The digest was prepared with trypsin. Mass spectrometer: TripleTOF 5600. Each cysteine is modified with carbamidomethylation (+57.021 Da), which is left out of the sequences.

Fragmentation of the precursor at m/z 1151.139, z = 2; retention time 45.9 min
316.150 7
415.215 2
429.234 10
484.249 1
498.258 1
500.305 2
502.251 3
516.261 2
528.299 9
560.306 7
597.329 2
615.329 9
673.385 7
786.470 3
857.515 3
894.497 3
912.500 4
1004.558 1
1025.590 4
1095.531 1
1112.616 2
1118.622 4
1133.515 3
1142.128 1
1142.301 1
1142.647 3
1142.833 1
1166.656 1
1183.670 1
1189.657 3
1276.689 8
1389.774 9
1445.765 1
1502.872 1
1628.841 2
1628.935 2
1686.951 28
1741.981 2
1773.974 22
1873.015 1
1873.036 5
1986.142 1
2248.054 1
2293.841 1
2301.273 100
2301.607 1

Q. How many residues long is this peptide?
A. 22 residues long.

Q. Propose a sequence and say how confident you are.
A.
1. SDIIVSPSILSANFAILGDQIK, 0.99

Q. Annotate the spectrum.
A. 560.306 [y5], 673.385 [y6], 786.470 [y7], 857.515 [y8], 1004.558 [y9], 1118.622 [y10], 1189.657 [y11], 1276.689 [y12], 1389.774 [y13], 1502.872 [y14], 1686.951 [y16], 1773.974 [y17], 1873.036 [y18], 1986.142 [y19], 316.150 [b3], 429.234 [b4], 528.299 [b5], 615.329 [b6], 912.500 [b9], 1025.590 [b10], 1112.616 [b11], 1183.670 [b12], 1741.981 [b17], 597.329 [b6-H2O], 894.497 [b9-H2O], 500.305 [a5], 1142.128 [precursor-H2O^2], 1142.647 [precursor-NH3^2], 2301.273 [precursor]